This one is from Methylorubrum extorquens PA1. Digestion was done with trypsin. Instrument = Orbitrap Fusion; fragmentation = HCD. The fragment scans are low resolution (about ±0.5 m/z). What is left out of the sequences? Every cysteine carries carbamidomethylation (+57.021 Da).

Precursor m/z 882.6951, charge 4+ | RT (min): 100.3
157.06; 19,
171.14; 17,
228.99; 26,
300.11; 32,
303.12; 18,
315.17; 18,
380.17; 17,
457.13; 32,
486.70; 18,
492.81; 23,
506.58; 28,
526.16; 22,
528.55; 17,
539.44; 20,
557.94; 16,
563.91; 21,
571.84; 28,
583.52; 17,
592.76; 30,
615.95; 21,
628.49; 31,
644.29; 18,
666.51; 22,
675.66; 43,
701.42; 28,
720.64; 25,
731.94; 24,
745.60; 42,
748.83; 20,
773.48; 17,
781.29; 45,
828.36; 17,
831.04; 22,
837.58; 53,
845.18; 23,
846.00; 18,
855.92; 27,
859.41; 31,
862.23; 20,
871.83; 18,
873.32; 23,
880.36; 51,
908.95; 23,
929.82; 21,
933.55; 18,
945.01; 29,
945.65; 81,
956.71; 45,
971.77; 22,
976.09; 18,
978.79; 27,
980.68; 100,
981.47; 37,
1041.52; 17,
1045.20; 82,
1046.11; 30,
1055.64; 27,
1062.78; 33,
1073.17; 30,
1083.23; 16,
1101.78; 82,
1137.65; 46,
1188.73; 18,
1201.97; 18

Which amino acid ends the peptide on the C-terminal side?
Arginine, R.

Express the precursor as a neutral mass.
3526.751 Da [(m/z − 1.00728) × 4].

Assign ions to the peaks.
701.42 = y6, 486.70 = y8^2+, 571.84 = y10^2+, 745.60 = y13^2+, 845.18 = y15^2+, 880.36 = y16^2+, 945.01 = y17^2+, 980.68 = y18^2+, 1045.20 = y19^2+, 1101.78 = y20^2+, 956.71 = b9, 1055.64 = b10, 528.55 = b10^2+, 592.76 = b11^2+, 628.49 = b12^2+, 720.64 = b14^2+, 157.06 = a2 or y1-H2O

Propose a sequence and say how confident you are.
ALMRGEQGLVEAAIEAEAQAFEAGLRDPETQAR - confident

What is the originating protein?
Enoyl-CoA hydratase/isomerase family protein (KEC54_20365, A0AAX3WB67), residues 213 to 245.

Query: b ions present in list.
b9, b10, b11, b12 and b14.

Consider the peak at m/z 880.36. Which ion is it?
Peak m/z 880.36 -> y16^2+: the last 16 residues (AQAFEAGLRDPETQAR), charge 2+.